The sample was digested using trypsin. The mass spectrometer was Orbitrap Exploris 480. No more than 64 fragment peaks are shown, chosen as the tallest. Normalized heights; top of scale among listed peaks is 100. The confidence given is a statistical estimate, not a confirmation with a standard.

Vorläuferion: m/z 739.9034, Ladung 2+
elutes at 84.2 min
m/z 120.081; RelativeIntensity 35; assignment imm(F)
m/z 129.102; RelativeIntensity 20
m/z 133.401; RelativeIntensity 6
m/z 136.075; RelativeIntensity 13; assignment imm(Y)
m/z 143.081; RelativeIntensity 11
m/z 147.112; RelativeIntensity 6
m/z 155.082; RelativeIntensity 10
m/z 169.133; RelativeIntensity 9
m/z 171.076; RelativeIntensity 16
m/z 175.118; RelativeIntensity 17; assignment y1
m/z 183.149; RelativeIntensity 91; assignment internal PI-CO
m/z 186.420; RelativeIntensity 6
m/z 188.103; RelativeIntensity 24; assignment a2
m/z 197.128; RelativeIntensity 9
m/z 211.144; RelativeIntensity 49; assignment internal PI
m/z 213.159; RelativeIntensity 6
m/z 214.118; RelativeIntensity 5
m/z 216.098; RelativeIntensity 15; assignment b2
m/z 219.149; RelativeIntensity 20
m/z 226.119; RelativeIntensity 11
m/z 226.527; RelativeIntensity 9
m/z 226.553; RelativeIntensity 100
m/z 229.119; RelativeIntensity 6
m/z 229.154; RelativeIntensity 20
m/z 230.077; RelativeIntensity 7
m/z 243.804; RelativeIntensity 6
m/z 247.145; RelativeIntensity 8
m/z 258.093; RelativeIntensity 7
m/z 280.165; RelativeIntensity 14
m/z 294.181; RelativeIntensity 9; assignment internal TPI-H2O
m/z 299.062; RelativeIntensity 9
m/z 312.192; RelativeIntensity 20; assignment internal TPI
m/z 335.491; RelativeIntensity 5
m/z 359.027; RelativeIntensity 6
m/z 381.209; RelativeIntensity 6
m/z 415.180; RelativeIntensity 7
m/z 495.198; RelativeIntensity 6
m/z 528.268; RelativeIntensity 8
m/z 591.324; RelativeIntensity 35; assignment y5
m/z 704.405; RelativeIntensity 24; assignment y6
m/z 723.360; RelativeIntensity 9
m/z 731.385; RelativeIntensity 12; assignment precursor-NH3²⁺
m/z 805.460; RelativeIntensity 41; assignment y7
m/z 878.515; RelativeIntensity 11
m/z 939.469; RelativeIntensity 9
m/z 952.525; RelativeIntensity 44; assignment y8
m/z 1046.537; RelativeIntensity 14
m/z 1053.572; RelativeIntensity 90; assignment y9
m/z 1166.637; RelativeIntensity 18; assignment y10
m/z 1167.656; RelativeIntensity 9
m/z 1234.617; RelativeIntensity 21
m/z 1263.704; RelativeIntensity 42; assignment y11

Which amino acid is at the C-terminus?
R = arginine.

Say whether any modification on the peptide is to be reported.
No.

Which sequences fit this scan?
NTPITFTLPYGVR - almost certain

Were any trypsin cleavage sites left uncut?
None present.

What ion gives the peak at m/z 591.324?
Peak at m/z 591.324, assigned y5: the last 5 residues (PYGVR), charge 1+.

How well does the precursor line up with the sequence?
Calc. m/z 739.9037, error -0.5 ppm.